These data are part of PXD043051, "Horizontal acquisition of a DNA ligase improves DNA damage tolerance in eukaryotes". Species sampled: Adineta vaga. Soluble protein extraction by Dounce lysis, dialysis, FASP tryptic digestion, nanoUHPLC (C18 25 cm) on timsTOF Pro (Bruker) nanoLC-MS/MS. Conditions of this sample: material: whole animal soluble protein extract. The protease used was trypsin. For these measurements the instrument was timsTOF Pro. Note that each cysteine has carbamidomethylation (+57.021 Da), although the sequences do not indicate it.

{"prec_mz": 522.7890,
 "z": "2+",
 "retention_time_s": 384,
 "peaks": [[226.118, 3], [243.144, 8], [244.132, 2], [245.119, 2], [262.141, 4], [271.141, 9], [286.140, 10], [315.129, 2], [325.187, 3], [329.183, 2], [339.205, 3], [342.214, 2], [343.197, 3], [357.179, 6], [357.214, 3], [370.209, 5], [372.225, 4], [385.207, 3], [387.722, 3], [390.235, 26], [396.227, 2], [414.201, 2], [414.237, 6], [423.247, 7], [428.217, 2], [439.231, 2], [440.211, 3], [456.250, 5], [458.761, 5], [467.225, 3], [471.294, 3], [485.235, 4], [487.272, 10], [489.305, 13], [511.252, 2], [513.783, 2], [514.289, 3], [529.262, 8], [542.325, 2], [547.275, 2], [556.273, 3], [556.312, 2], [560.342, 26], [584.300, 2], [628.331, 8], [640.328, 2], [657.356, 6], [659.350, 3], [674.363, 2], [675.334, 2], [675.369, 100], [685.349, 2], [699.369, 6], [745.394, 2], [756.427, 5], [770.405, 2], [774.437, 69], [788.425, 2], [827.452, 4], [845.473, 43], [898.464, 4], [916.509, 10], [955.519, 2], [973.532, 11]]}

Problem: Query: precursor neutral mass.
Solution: In daltons, 1043.563, from (m/z − 1.00728) × 2.

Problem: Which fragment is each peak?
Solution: 243.14 a4 | 244.13 y2-H2O | 262.14 y2 | 271.14 b4 | 286.14 internal AVD | 329.18 y6-H2O++ | 342.21 a5 | 343.20 internal VKD | 357.18 internal AAVD | 370.21 b5 | 372.23 y3-H2O | 385.21 internal VDAV | 387.72 y7++ | 390.24 y3 | 414.24 y8-H2O++ | 458.76 y9++ | 467.23 b6-H2O | 471.29 y4-H2O | 485.24 b6 | 487.27 y10++ | 489.31 y4 | 513.78 prec-H2O++ | 542.33 y5-H2O | 556.27 b7 | 560.34 y5 | 657.36 y6-H2O | 675.37 y6 | 756.43 y7-H2O | 774.44 y7 | 845.47 y8 | 898.46 b10 | 916.51 y9 | 955.52 y10-H2O | 973.53 y10

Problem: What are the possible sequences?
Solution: AGAAVDAVKDK (secure)